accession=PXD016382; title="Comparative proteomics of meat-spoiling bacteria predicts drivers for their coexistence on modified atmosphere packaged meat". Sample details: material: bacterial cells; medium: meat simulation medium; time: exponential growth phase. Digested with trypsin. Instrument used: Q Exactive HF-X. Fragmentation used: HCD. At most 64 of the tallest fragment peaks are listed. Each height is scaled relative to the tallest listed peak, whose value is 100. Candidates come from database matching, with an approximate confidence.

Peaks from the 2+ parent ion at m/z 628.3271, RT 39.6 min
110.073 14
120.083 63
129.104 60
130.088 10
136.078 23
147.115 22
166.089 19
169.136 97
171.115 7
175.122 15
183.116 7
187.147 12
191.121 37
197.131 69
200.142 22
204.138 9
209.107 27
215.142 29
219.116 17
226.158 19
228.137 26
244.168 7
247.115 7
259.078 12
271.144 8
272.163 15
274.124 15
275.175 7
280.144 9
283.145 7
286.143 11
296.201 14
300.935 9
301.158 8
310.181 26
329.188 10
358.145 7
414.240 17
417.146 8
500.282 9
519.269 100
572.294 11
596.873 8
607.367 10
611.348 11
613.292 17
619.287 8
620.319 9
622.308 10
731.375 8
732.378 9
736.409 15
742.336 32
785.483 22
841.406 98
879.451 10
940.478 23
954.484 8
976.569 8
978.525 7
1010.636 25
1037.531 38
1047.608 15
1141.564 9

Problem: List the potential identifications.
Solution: {"FAPVVESSEYK": "90%"}

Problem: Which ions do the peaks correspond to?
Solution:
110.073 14 ?
120.083 63 Imm-F
129.104 60 y1-H2O
130.088 10 y1-NH3
136.078 23 Imm-Y
147.115 22 y1
166.089 19 ?
169.136 97 ?
171.115 7 ?
175.122 15 ?
183.116 7 ?
187.147 12 ?
191.121 37 a2
197.131 69 ?
200.142 22 ?
204.138 9 ?
209.107 27 ?
215.142 29 ?
219.116 17 b2
226.158 19 ?
228.137 26 ?
244.168 7 ?
247.115 7 ?
259.078 12 ?
271.144 8 ?
272.163 15 ?
274.124 15 ?
275.175 7 ?
280.144 9 ?
283.145 7 ?
286.143 11 ?
296.201 14 PVV internal
300.935 9 ?
301.158 8 ?
310.181 26 y2
329.188 10 ?
358.145 7 ?
414.240 17 ?
417.146 8 ?
500.282 9 ?
519.269 100 y9++
572.294 11 ?
596.873 8 ?
607.367 10 ?
611.348 11 ?
613.292 17 y5
619.287 8 ?
620.319 9 ?
622.308 10 ?
731.375 8 ?
732.378 9 ?
736.409 15 ?
742.336 32 y6
785.483 22 ?
841.406 98 y7
879.451 10 ?
940.478 23 y8
954.484 8 ?
976.569 8 ?
978.525 7 ?
1010.636 25 ?
1037.531 38 y9
1047.608 15 ?
1141.564 9 ?

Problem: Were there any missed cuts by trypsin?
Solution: None present.

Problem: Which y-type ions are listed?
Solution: y1, y2, y5, y6, y7, y8 and y9.

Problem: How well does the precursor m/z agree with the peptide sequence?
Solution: We calculate m/z 628.3139, so the error is +21.0 ppm.

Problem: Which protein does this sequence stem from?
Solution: Glutamate racemase (murI, A0A1D2LZX2, Brochothrix thermosphacta), residues 146 to 156; the same sequence is also encoded elsewhere (other genes: 1).